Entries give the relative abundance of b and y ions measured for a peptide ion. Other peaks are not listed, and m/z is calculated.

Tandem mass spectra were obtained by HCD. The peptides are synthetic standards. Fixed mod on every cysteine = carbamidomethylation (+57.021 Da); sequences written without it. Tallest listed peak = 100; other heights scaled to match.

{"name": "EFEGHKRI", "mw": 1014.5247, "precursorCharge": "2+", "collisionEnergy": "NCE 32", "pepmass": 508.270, "msms": [[277.12, 26, "b2"], [277.18, 16, "y4^2"], [288.20, 24, "y2"], [305.69, 37, "y5^2"], [370.21, 23, "y6^2"], [416.30, 34, "y3"], [442.72, 100, "b7^2"], [443.75, 33, "y7^2"], [553.36, 19, "y4"], [610.38, 78, "y5"], [728.34, 5, "b6"], [739.42, 76, "y6"], [886.49, 7, "y7"]]}

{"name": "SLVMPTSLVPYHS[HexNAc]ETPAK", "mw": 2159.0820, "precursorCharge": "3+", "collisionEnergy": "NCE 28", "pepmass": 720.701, "msms": [[147.11, 3, "y1"], [201.12, 85, "b2"], [300.19, 100, "b3"], [315.20, 7, "y3"], [416.25, 2, "y4"], [431.23, 7, "b4"], [616.79, 7, "y9^2"], [629.33, 11, "b6"], [666.33, 2, "y10^2"], [716.36, 2, "b7"], [766.39, 5, "y12^2"], [816.91, 4, "y13^2"], [835.40, 1, "y6"], [865.44, 43, "y14^2"], [930.96, 13, "y15^2"], [972.46, 1, "y7"], [980.49, 6, "y16^2"], [1232.58, 21, "y9"], [1331.65, 2, "y10"]]}

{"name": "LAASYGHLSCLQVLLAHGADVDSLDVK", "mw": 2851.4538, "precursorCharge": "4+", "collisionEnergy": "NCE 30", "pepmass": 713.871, "msms": [[147.11, 14, "y1"], [185.13, 58, "b2"], [246.18, 34, "y2"], [256.17, 7, "b3"], [343.20, 1, "b4"], [361.21, 7, "y3"], [530.75, 2, "b10^2"], [561.32, 13, "y5"], [578.29, 25, "y11^2"], [613.80, 11, "y12^2"], [631.33, 2, "b18^3"], [651.32, 5, "b12^2"], [670.35, 8, "y13^2"], [676.35, 5, "y6"], [700.34, 8, "b7"], [700.85, 2, "b13^2"], [726.89, 18, "y14^2"], [757.40, 2, "b14^2"], [764.07, 10, "y21^3"], [775.42, 7, "y7"], [776.42, 21, "y15^2"], [783.07, 9, "y22^3"], [837.43, 14, "y23^3"], [840.45, 11, "y16^2"], [866.44, 23, "y24^3"], [890.12, 79, "y25^3"], [890.45, 100, "y8"], [896.99, 6, "y17^2"], [900.46, 3, "b9"], [913.80, 51, "y26^3"], [961.48, 8, "y9"], [977.01, 5, "y18^2"], [1018.51, 32, "y10"], [1020.53, 26, "y19^2"], [1060.49, 7, "b10"], [1077.07, 14, "y20^2"], [1145.60, 3, "y21^2"], [1146.58, 3, "b22^2"], [1155.56, 22, "y11"], [1173.57, 4, "b11"], [1174.11, 4, "y22^2"], [1226.60, 13, "y12"], [1339.69, 6, "y13"], [1452.77, 2, "y14"], [1513.78, 5, "b14"]]}

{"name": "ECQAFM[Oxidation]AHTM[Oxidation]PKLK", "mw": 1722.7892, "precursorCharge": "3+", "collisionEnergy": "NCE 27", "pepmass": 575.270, "msms": [[147.11, 11, "y1"], [260.20, 5, "y2"], [290.08, 18, "b2"], [418.14, 4, "b3"], [435.75, 5, "y7^2"], [471.27, 12, "y8^2"], [485.34, 9, "y4"], [544.78, 39, "y9^2"], [618.32, 79, "y10^2"], [632.38, 4, "y5"], [653.84, 100, "y11^2"], [717.87, 61, "y12^2"], [733.43, 7, "y6"], [789.35, 5, "b13^2"], [797.88, 5, "y13^2"], [870.49, 4, "y7"], [941.52, 4, "y8"]]}

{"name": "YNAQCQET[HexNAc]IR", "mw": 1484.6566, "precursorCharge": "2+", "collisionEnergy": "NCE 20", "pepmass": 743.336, "msms": [[175.12, 29, "y1"], [278.11, 100, "b2"], [288.20, 5, "y2"], [349.15, 51, "b3"], [477.21, 49, "b4"], [569.26, 16, "y7^2"], [592.33, 19, "y3"], [604.78, 24, "y8^2"], [637.24, 16, "b5"], [721.37, 21, "y4"], [765.30, 7, "b6"], [849.43, 16, "y5"], [894.34, 15, "b7"], [1009.46, 41, "y6"], [1137.52, 28, "y7"], [1208.56, 32, "y8"]]}

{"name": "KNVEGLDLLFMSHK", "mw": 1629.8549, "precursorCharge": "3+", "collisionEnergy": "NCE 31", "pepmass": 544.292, "msms": [[147.11, 22, "y1"], [284.17, 11, "y2"], [325.16, 17, "y5^2"], [371.20, 17, "y3"], [381.70, 14, "y6^2"], [438.24, 6, "y7^2"], [471.26, 8, "b4"], [502.24, 31, "y4"], [528.28, 14, "b5"], [641.36, 14, "b6"], [649.31, 100, "y5"], [751.89, 6, "y13^2"], [756.39, 81, "b7"], [762.40, 42, "y6"], [869.47, 53, "b8"], [875.48, 11, "y7"], [982.56, 14, "b9"], [990.51, 8, "y8"]]}

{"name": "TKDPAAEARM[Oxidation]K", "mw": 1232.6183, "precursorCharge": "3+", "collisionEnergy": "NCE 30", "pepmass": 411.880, "msms": [[147.11, 7, "y1"], [173.09, 1, "b3^2"], [230.15, 18, "b2"], [257.14, 1, "b5^2"], [261.15, 11, "y4^2"], [294.15, 1, "y2"], [325.67, 2, "y5^2"], [345.18, 22, "b3"], [361.19, 5, "y6^2"], [396.71, 8, "y7^2"], [442.23, 5, "b4"], [445.23, 100, "y8^2"], [450.25, 3, "y3"], [470.75, 20, "b9^2"], [502.75, 51, "y9^2"], [513.27, 6, "b5"], [521.29, 15, "y4"], [584.30, 4, "b6"], [650.33, 15, "y5"], [713.35, 1, "b7"], [721.37, 22, "y6"], [792.40, 13, "y7"], [889.46, 3, "y8"]]}

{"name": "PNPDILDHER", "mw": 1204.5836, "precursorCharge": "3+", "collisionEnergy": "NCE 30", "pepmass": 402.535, "msms": [[175.12, 53, "y1"], [212.10, 88, "b2"], [221.11, 20, "y3^2"], [278.63, 9, "y4^2"], [304.16, 20, "y2"], [335.17, 17, "y5^2"], [391.71, 17, "y6^2"], [424.18, 28, "b4"], [441.22, 91, "y3"], [449.22, 16, "y7^2"], [497.75, 85, "y8^2"], [537.27, 13, "b5"], [554.77, 8, "y9^2"], [556.25, 100, "y4"], [669.33, 93, "y5"], [765.38, 6, "b7"], [782.42, 69, "y6"], [897.44, 69, "y7"]]}

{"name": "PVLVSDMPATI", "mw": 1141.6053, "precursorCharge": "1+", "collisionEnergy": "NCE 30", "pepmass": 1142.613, "msms": [[197.13, 55, "b2"], [233.15, 10, "y2"], [310.21, 100, "b3"], [401.24, 47, "y4"], [409.28, 44, "b4"], [496.31, 8, "b5"], [532.28, 15, "y5"], [611.34, 98, "b6"], [742.38, 27, "b7"], [1011.52, 5, "b10"]]}

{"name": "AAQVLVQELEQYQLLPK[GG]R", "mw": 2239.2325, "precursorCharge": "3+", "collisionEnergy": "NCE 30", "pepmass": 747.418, "msms": [[136.07, 10, "immonium Y"], [143.08, 8, "b2"], [175.12, 7, "y1"], [257.66, 4, "y3^2"], [271.14, 34, "b3"], [314.20, 1, "y4^2"], [370.21, 22, "b4"], [417.26, 2, "y2"], [483.29, 15, "b5"], [514.31, 100, "y3"], [516.30, 3, "y7^2"], [582.36, 9, "b6"], [627.39, 37, "y4"], [710.42, 3, "b7"], [740.48, 31, "y5"], [765.92, 2, "y11^2"], [829.95, 4, "y12^2"], [839.46, 5, "b8"], [868.54, 22, "y6"], [879.48, 4, "y13^2"], [936.02, 5, "y14^2"], [952.55, 3, "b9"], [985.56, 3, "y15^2"], [1031.60, 17, "y7"], [1081.59, 2, "b10"], [1159.66, 9, "y8"], [1209.65, 2, "b11"], [1288.70, 7, "y9"], [1401.78, 3, "y10"], [1530.83, 2, "y11"]]}

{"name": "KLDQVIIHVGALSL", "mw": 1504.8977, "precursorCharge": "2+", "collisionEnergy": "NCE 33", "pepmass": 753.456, "msms": [[110.07, 45, "immonium H"], [132.10, 7, "y1"], [219.13, 30, "y2"], [242.19, 15, "b2"], [332.22, 6, "y3"], [357.21, 21, "b3"], [474.29, 81, "b8^2"], [485.27, 4, "b4"], [523.82, 21, "b9^2"], [552.33, 73, "b10^2"], [559.34, 6, "y6"], [584.34, 13, "b5"], [587.85, 100, "b11^2"], [644.39, 19, "b12^2"], [687.91, 12, "b13^2"], [696.40, 22, "y7"], [697.42, 20, "b6"], [809.49, 8, "y8"], [810.51, 29, "b7"], [922.57, 7, "y9"], [947.57, 15, "b8"], [1021.64, 4, "y10"], [1046.64, 11, "b9"], [1103.66, 2, "b10"], [1149.70, 3, "y11"], [1174.69, 4, "b11"], [1264.73, 6, "y12"]]}

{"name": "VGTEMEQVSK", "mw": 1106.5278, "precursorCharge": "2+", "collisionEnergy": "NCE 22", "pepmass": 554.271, "msms": [[147.11, 16, "y1"], [157.10, 34, "b2"], [234.14, 48, "y2"], [258.14, 28, "b3"], [333.21, 17, "y3"], [387.19, 26, "b4"], [425.70, 4, "y7^2"], [461.27, 20, "y4"], [476.23, 99, "y8^2"], [504.74, 15, "y9^2"], [518.23, 11, "b5"], [590.31, 50, "y5"], [647.27, 7, "b6"], [721.35, 99, "y6"], [775.33, 9, "b7"], [850.40, 59, "y7"], [874.40, 15, "b8"], [951.45, 47, "y8"], [961.43, 6, "b9"], [1008.47, 100, "y9"]]}

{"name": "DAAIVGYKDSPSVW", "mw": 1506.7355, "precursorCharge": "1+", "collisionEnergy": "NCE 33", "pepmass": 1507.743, "msms": [[187.07, 24, "b2"], [205.10, 4, "y1"], [258.11, 100, "b3"], [304.17, 4, "y2"], [371.19, 57, "b4"], [391.20, 1, "y3"], [470.26, 13, "b5"], [488.25, 14, "y4"], [527.28, 22, "b6"], [575.28, 3, "y5"], [690.35, 7, "b7"], [818.40, 25, "y7"], [933.47, 38, "b9"], [981.47, 6, "y8"], [1020.50, 26, "b10"], [1038.49, 10, "y9"], [1117.55, 2, "b11"], [1137.56, 6, "y10"], [1204.58, 2, "b12"], [1250.64, 1, "y11"], [1303.65, 3, "b13"], [1321.68, 2, "y12"], [1392.72, 1, "y13"]]}